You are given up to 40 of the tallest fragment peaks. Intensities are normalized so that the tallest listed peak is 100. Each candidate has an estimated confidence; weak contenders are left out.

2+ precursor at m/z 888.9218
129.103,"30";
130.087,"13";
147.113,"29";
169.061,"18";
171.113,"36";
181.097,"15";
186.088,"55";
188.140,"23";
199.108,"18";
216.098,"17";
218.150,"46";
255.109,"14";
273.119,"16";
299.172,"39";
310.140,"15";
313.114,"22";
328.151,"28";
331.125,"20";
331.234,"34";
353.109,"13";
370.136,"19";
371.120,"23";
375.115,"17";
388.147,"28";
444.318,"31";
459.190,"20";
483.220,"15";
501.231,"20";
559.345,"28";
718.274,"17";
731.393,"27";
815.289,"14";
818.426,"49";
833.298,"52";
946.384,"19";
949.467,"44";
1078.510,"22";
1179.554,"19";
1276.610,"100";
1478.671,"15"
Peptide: IGQSDPTEMSGDDILAK, very high
PTMs: none
Calculated monoisotopic mass: 1775.8247 Da
Precursor mass error: +2.4 ppm
Explained intensity: 82%
Backbone bonds with an ion: 13 of 16
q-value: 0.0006
Observed mass: 1775.829 Da
Order not fixed by the main ion series: I1-G2, S4-D5, G11-D12
Annotation: 129.103 (y1-H2O) | 130.087 (y1-NH3) | 147.113 (y1) | 171.113 (b2) | 181.097 (int PT-H2O) | 186.088 (int GQ) | 199.108 (int PT) | 216.098 (int QS) | 218.150 (y2) | 255.109 (int GQS-H2O) | 273.119 (int GQS) | 299.172 (b3) | 310.140 (int PTE-H2O) | 313.114 (int QSD-H2O) | 328.151 (int PTE) | 331.125 (int QSD) | 331.234 (y3) | 375.115 (int SGDD) | 388.147 (int GQSD) | 444.318 (y4) | 459.190 (int PTEM) | 483.220 (b5-H2O) | 501.231 (b5) | 559.345 (y5) | 731.393 (y7) | 818.426 (y8) | 949.467 (y9) | 1078.510 (y10) | 1179.554 (y11) | 1276.610 (y12) | 1478.671 (y14)

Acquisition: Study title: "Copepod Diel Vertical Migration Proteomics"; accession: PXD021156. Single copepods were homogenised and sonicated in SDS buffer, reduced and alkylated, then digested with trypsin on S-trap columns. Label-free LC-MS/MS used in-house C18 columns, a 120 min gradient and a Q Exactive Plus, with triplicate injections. Conditions of this sample: organism: Pleuromamma xiphias; material: whole body (single copepod); setting: open ocean, subtropical Atlantic, plankton tow. Enzyme: trypsin. Precursors were fragmented using HCD.